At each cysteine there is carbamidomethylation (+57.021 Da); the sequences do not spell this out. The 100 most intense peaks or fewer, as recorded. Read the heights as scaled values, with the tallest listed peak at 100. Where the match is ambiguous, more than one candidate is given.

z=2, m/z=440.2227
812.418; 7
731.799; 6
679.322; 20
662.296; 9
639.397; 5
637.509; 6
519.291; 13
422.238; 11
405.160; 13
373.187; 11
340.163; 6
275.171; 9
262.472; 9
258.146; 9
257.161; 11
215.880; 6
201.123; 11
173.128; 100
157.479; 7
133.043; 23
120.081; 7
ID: SICPFQK, secure
Calculated mass: 878.4320 Da
Precursor error: -1.3 ppm
Share of listed intensity explained: 85%
Bond coverage: 4 of 6
Neutral mass: 878.431 Da
Specificity: one end was not made by the enzyme
Residues whose order the peaks leave open: S1-I2, Q6-K7
Peak labels:
Imm-F: 120.08
Imm-C(cam): 133.04
a2: 173.13
b2: 201.12
y2-H2O: 257.16
y2-NH3: 258.15
y2: 275.17
y5(2+): 340.16
internal PFQ: 373.19
internal CPF: 405.16
y3: 422.24
y4: 519.29
y5-NH3: 662.30
y5: 679.32

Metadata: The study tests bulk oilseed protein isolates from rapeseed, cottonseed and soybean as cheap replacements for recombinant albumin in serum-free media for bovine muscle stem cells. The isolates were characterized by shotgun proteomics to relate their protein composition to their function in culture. Digestion protease: trypsin. Instrument = Orbitrap Exploris 480; fragmentation = HCD.